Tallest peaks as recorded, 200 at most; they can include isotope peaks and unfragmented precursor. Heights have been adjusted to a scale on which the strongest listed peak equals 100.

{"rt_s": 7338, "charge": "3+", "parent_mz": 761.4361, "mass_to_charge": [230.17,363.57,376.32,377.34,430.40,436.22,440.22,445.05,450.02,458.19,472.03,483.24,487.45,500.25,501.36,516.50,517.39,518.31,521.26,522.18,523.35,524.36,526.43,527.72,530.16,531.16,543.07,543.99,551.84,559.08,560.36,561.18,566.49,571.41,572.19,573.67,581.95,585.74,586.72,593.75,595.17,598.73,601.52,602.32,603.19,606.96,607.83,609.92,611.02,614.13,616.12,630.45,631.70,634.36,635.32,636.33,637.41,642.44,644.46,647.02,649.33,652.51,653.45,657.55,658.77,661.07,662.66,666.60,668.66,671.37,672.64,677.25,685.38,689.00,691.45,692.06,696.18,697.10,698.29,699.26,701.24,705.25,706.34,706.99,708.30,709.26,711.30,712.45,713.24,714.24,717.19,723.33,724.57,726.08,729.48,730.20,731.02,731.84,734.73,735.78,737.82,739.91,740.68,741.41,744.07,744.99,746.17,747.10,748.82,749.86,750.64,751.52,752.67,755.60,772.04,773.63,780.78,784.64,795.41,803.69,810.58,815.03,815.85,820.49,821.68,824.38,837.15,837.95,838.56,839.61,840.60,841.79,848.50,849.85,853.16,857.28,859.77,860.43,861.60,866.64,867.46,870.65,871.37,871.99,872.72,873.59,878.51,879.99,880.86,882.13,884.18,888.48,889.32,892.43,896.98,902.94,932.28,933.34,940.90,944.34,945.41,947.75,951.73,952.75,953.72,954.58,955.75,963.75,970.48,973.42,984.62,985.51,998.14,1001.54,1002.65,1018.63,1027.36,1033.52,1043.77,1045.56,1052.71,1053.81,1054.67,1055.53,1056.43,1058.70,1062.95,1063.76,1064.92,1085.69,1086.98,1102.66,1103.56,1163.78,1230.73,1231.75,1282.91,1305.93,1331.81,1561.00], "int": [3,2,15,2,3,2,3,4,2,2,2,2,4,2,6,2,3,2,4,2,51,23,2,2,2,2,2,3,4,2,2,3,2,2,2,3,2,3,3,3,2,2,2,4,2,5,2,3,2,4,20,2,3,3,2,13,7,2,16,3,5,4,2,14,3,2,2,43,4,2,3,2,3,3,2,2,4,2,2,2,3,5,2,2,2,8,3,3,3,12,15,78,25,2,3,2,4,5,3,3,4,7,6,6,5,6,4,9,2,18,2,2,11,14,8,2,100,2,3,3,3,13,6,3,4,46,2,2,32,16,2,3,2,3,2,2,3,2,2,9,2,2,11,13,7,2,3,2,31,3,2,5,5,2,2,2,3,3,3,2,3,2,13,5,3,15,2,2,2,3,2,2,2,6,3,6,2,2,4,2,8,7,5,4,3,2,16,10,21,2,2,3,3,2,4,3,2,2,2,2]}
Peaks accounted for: {"376.32": "y(1) +K(tmt)", "523.35": "y(2) +F", "636.33": "y(3) +L", "838.56": "y(5) +DS", "951.73": "y(6) +L", "1052.71": "y(7) +T", "500.25": "b(2) +(tmt)-NR", "888.48": "b(5) +PQY", "1001.54": "b(6) +L", "1102.66": "b(7) +T", "1230.73": "b(8) +Q", "616.12": "b(8)^2", "1331.81": "b(9) +T", "666.60": "b(9)^2", "780.78": "b(11)^2 +LD", "824.38": "b(12)^2 +S", "880.86": "b(13)^2 +L", "657.55": "b(9)-H2O^2", "815.03": "b(12)-H2O^2", "723.33": "y(4) or b(10)^2", "871.37": "b(5)-NH3 or b(13)-H2O^2", "755.60": "parent-H2O^3", "377.34": "y(1)+i", "524.36": "y(2)+i", "637.41": "y(3)+i", "839.61": "y(5)+i", "952.75": "y(6)+i", "1002.65": "b(6)+i", "1053.81": "y(7)+i", "1231.75": "b(8)+i"}
Interpretation: (tmt)-NRPQYLTQTLDSLFK(tmt) (near certain, 99%)
Modified residues: a TMT 6/10/11-plex tag on the N-terminus and a TMT 6/10/11-plex tag on K15
Chemical formula: C98[13C]8H170N24[15N]2O29
Calculated mass: 2281.2836 Da
Precursor error: +1.3 ppm
Intensity explained: 48%
Backbone bonds with an ion: 11 of 14
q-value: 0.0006
Protein match: alpha-1,3-mannosyl-glycoprotein 2-beta-N-acetylglucosaminyltransferase (PAPYR_8739, A0ABQ8UE42)
Organism: Paratrimastix pyriformis
Termini: one end was not made by the enzyme
Order taken from the database: N1-R2, P3-Y5

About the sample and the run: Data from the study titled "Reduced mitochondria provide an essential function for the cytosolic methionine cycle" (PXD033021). Source organism: Paratrimastix pyriformis. Cleaved with trypsin. MS instrument: Orbitrap Fusion | fragmentation: CID. Low-resolution MS/MS; allow 0.5 m/z on fragment masses.